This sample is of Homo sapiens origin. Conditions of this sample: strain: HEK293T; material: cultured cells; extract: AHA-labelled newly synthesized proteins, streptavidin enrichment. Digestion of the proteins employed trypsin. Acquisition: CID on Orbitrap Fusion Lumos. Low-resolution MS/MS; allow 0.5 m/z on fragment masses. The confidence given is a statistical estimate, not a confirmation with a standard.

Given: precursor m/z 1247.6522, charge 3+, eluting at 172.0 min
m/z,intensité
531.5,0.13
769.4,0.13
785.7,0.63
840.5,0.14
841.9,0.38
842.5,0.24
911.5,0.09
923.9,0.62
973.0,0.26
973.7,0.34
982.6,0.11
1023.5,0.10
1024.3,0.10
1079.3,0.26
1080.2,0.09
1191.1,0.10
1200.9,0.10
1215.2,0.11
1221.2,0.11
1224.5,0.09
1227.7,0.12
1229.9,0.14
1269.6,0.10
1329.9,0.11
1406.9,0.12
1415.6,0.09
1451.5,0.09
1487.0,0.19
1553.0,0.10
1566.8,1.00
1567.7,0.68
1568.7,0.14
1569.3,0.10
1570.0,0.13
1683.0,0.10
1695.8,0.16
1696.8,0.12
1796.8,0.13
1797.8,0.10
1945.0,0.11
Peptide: [+304.2071]-IIPALSNWEQILYVTEPEAWTAAAMYQATR
Posterior probability: 90%
Molecular formula: C166[13C]7H263N39[15N]2O49S
Error: +2.8 ppm
Intensity explained: 74%
Backbone bonds with an ion: 13 of 29
Protein: Bystin (BYSL, Q13895)
Residues: 206-235
Fragment assignments:
531.5	b2
769.4	y6
785.7	b11^2
840.5	y7
841.9	b12^2
911.5	y8
923.9	b13^2
982.6	y9
1023.5	b15^2
1079.3	b16-H2O^2
1227.7	b19-H2O^2
1269.6	y11
1329.9	b20^2
1406.9	b22-H2O^2
1451.5	b23^2
1487.0	b24^2
1566.8	y14
1567.7	y14 isotope
1570.0	b11
1683.0	b12
1695.8	y15
1696.8	y15 isotope
1796.8	y16
1797.8	y16 isotope
1945.0	b14